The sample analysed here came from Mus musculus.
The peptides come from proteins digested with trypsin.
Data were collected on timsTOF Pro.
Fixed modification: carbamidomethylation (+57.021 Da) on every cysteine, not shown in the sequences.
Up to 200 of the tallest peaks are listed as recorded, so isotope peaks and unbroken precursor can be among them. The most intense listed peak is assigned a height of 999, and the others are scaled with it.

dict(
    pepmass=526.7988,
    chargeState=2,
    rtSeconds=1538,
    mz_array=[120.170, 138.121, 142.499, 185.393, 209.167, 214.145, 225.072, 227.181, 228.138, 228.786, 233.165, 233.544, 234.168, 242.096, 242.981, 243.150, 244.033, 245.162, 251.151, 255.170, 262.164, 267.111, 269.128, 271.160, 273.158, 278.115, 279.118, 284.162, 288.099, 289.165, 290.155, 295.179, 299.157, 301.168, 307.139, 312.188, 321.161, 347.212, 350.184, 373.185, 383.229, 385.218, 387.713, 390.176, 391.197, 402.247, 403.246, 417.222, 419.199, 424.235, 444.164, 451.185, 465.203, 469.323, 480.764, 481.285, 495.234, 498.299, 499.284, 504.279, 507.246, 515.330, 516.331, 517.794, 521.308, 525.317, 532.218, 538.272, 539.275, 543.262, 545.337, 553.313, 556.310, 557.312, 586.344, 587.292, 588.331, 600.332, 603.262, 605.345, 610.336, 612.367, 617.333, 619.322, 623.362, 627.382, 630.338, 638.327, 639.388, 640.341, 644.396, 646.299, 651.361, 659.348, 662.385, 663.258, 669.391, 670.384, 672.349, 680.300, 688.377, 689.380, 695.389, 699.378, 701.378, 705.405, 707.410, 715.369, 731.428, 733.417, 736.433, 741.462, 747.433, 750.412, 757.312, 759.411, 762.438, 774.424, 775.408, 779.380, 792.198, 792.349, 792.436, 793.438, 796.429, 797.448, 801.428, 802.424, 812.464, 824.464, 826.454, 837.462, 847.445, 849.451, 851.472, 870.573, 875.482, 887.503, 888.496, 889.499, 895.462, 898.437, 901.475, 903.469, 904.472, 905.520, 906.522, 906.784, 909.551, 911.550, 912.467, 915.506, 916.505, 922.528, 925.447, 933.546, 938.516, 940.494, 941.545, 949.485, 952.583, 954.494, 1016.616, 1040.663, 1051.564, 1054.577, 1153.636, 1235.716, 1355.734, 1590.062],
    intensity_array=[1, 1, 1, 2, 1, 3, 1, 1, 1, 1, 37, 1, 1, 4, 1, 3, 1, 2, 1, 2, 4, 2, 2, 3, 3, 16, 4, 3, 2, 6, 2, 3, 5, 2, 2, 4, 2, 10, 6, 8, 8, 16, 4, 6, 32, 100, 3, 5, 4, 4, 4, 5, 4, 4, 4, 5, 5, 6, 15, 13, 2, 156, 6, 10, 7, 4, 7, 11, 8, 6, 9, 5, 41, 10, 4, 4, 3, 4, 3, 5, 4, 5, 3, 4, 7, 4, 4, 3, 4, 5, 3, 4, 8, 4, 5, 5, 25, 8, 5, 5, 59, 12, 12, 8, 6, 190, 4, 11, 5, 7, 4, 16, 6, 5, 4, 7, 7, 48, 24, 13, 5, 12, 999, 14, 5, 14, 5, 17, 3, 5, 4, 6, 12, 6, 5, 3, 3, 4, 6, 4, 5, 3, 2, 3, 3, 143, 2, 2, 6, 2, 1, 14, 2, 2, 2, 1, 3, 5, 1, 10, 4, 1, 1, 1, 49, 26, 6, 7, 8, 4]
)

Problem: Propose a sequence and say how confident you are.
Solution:
  FLSW[Trp->Kynurenin]ILNR: 90%

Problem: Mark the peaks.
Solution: a2 = 233.165 | a2+i = 234.168 | b2-18 = 243.150 | internal SW[Trp->Kynurenin] = 278.115 | internal SW[Trp->Kynurenin]+i = 279.118 | y2 = 289.165 | internal LSW[Trp->Kynurenin]-18 = 373.185 | y3-17 = 385.218 | y6-18(2+) = 387.713 | internal LSW[Trp->Kynurenin] = 391.197 | y3 = 402.247 | y4-17 = 498.299 | internal LSW[Trp->Kynurenin]I = 504.279 | y4 = 515.330 | y4+i = 516.331 | p-18(2+) = 517.794 | b4 = 538.272 | b4+i = 539.275 | y5-17 = 688.377 | y5-17+i = 689.380 | y5 = 705.405 | y6-18 = 774.424 | y6-17 = 775.408 | y6 = 792.436 | y6+i = 793.438 | y7-18 = 887.503 | y7-17 = 888.496 | y7-17+i = 889.499 | y7 = 905.520 | y7+i = 906.522

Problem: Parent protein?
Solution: Asparagine--tRNA ligase, cytoplasmic (Nars1, Q8BP47), residues 534 to 541.

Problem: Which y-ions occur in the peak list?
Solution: y2, y3, y4, y5, y6 and y7.

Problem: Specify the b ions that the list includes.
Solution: b4.

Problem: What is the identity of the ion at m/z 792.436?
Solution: The identity of the m/z 792.436 peak is y6: the last 6 residues (SWILNR), charge 1+.